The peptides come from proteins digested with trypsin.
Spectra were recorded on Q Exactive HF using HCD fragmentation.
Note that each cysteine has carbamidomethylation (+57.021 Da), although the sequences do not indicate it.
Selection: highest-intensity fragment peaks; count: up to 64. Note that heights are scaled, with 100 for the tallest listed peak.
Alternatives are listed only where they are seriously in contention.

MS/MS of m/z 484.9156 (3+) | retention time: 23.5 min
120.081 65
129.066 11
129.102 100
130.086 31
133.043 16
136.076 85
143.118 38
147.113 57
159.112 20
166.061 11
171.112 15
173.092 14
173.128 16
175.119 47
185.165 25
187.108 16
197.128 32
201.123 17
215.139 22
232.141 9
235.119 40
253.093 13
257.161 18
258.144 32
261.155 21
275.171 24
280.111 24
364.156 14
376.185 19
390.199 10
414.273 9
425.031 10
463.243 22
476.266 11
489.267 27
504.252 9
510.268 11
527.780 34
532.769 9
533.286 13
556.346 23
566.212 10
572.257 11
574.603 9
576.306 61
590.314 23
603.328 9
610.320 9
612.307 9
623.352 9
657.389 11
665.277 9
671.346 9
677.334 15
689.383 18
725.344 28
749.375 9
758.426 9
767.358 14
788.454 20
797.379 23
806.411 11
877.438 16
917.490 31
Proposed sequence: VSDPHEVVSLDQK, confident
Modifications: none | Elemental formula: C62H101N17O23 | Precursor error: -0.4 ppm | Cleavages seen: 11 of 12 | Precursor neutral mass: 1451.725 Da | Residues the ladder does not order: S9-L10
Assignments:
147.113 → y1
275.171 → y2
390.199 → y3
590.314 → y5
689.383 → y6
788.454 → y7
917.490 → y8
527.780 → y9(2+)
576.306 → y10(2+)
677.334 → y12(2+)
187.108 → b2
129.102 → y1-18
130.086 → y1-17
257.161 → y2-18
258.144 → y2-17
159.112 → a2